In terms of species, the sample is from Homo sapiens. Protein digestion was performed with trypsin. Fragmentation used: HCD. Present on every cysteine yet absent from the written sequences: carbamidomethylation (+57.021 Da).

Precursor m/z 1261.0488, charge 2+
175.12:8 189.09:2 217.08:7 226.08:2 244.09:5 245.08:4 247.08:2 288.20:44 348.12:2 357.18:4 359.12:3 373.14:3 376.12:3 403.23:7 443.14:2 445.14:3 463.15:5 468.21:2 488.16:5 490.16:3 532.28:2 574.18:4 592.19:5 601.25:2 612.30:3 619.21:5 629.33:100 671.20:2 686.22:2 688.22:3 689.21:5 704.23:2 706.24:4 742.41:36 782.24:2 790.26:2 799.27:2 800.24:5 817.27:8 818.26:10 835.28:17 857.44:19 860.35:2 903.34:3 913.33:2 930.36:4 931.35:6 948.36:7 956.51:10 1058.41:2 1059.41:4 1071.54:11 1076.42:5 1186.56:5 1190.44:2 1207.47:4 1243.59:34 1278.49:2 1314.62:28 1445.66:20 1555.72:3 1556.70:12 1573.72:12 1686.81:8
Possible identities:
1. SEMDENQ[+0.9840]IQMAGDDVDLPEDLR (0.95)
Modified residues: deamidation on Q7 | Chemical formula: C101H161N27O44S2 | Calculated mass: 2520.0632 Da | Precursor error: +7.9 ppm | Matched intensity: 92% | Bond coverage: 20 of 21 | Source protein: Complexin-4 (CPLX4, Q7Z7G2) | Location: 86-107 | Measured neutral mass: 2520.083 Da
Identified fragments: 175.12 -> y(1), 189.09 -> a(2), 217.08 -> b(2), 226.08 -> int. EN-H2O, 244.09 -> int. EN, 245.08 -> int. DE, 247.08 -> int. MD, 288.20 -> y(2), 348.12 -> b(3), 357.18 -> int. NQ[+0.9840]I, 359.12 -> int. DEN, 373.14 -> int. ENQ[+0.9840], 376.12 -> int. EMD, 403.23 -> y(3), 445.14 -> b(4)-H2O, 463.15 -> b(4), 488.16 -> int. DENQ[+0.9840], 490.16 -> int. MDEN, 532.28 -> y(4), 574.18 -> b(5)-H2O, 592.19 -> b(5), 612.30 -> y(5)-NH3, 629.33 -> y(5), 689.21 -> b(6)-NH3, 706.24 -> b(6), 742.41 -> y(6), 817.27 -> b(7)-H2O, 818.26 -> b(7)-NH3, 835.28 -> b(7), 857.44 -> y(7), 930.36 -> b(8)-H2O, 948.36 -> b(8), 956.51 -> y(8), 1058.41 -> b(9)-H2O, 1059.41 -> b(9)-NH3, 1071.54 -> y(9), 1076.42 -> b(9), 1186.56 -> y(10), 1190.44 -> b(10)-NH3, 1207.47 -> b(10), 1243.59 -> y(11), 1278.49 -> b(11), 1314.62 -> y(12), 1445.66 -> y(13), 1555.72 -> y(14)-H2O, 1556.70 -> y(14)-NH3, 1573.72 -> y(14), 1686.81 -> y(15)